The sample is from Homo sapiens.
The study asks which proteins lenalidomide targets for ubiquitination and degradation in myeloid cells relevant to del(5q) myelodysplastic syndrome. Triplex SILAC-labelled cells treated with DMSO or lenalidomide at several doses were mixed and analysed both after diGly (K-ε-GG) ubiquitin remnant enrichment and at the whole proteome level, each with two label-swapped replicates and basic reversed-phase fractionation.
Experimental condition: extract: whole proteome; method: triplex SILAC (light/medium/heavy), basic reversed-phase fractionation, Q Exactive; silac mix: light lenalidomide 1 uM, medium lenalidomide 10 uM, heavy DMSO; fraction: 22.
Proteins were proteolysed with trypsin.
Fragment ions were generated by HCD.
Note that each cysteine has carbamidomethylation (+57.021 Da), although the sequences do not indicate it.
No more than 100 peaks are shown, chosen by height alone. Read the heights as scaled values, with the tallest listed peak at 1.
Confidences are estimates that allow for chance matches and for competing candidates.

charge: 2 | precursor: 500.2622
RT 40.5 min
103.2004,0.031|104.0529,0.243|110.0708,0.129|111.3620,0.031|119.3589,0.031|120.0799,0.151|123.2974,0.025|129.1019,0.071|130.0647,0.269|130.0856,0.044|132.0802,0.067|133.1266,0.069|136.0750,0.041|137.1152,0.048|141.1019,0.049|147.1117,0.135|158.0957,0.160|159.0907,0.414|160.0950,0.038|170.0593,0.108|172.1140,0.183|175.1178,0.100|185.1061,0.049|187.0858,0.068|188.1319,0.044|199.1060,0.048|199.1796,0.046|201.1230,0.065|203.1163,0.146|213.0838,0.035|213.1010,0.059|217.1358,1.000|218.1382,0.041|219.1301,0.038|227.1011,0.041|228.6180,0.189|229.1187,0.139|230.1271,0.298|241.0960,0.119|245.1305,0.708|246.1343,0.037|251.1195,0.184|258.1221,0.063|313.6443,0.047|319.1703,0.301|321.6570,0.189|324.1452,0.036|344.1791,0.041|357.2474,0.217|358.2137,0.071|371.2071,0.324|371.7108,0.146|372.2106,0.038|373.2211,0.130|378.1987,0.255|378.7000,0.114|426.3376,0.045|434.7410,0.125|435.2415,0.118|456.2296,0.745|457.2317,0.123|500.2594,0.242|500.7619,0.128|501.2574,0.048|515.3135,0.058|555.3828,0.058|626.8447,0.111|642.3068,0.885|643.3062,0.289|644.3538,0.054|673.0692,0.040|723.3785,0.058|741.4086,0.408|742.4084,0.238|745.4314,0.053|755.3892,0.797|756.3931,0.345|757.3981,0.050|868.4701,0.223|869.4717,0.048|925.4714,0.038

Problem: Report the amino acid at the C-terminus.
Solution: That is arginine (R).

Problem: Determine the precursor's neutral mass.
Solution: Applying (m/z − 1.00728) × 2 yields 998.510 Da.

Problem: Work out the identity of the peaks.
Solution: 175.1178 -> y1 +R, 319.1703 -> y3 +GS, 456.2296 -> y4 +H, 228.6180 -> y4(2+), 642.3068 -> y5 +W, 321.6570 -> y5(2+), 755.3892 -> y6 +L, 378.1987 -> y6(2+), 868.4701 -> y7 +L, 434.7410 -> y7(2+), 245.1305 -> b2 +ML, 358.2137 -> b3 +L, 217.1358 -> a2, 500.2594 -> precursor(2+), 324.1452 -> internal WH, 104.0529 -> immonium M, 110.0708 -> immonium H, 159.0907 -> immonium W, 160.0950 -> immonium W isotope, 218.1382 -> a2 isotope, 246.1343 -> b2 isotope, 378.7000 -> y6(2+) isotope, 435.2415 -> y7(2+) isotope, 457.2317 -> y4 isotope, 500.7619 -> precursor(2+) isotope, 643.3062 -> y5 isotope, 756.3931 -> y6 isotope, 757.3981 -> y6 2nd isotope, 869.4717 -> y7 isotope

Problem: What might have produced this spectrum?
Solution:
1. MLLWHGSR (prob. 99%)

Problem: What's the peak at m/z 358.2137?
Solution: The ion b3 accounts for m/z 358.2137: the first 3 residues (MLL), charge 1+.

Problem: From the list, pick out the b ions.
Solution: b2 and b3.

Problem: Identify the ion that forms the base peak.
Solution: m/z 217.1358 corresponds to a2, i.e. the first 2 residues (ML), charge 1+, minus CO.